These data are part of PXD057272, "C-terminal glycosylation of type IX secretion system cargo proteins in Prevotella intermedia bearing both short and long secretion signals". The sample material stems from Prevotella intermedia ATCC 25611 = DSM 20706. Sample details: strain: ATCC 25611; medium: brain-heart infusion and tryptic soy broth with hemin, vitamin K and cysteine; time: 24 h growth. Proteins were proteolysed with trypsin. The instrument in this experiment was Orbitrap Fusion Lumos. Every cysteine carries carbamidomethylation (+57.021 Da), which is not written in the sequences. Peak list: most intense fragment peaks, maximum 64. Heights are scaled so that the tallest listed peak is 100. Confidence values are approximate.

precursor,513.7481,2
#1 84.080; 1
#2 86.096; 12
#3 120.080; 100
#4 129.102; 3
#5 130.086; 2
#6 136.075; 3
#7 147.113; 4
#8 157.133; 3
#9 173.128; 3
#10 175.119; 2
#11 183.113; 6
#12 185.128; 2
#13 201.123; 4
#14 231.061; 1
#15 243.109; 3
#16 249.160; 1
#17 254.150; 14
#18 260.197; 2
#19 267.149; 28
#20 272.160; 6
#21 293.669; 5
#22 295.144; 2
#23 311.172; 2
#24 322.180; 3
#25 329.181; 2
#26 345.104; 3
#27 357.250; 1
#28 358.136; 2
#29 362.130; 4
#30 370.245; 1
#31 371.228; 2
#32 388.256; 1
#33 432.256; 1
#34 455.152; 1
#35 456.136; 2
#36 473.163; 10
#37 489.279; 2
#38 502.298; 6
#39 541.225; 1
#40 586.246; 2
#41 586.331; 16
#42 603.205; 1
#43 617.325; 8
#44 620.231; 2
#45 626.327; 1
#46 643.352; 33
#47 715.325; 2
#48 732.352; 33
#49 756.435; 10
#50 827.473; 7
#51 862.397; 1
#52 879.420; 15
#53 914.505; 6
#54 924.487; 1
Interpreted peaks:
ion	m/z
imm. F	120.080
y6	732.352
a2	267.149
y7	879.420
imm. L/I	86.096
int. DDNQ	473.163
y5	617.325
y4	502.298
y1	147.113
y1-H2O	129.102
int. NQ	243.109
int. DDN	345.104
y2	260.197
y6-NH3	715.325
y1-NH3	130.086
b2	295.144
int. DNQ	358.136
y3-NH3	371.228
imm. K-NH3	84.080
y3	388.256
y7-NH3	862.397
int. DD	231.061
y3-H2O	370.245
Best match: FFDDNQIK - almost certain, 99%
Molecular formula: C47H67N11O15; Calculated monoisotopic mass: 1025.4818 Da; Error: -0.2 ppm; Intensity explained: 63%; Backbone bonds with an ion: 7 of 7; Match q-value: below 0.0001; Neutral mass: 1025.482 Da; Order taken from the database: none
Likely co-fragmented peptide: LSALGPGGLSR (2+), giving y1 175.119, b2 201.123, b3 272.160, y4 432.256, y5 489.279, y6 586.331, y7 643.352, y8 756.435, y9 827.473, y10 914.505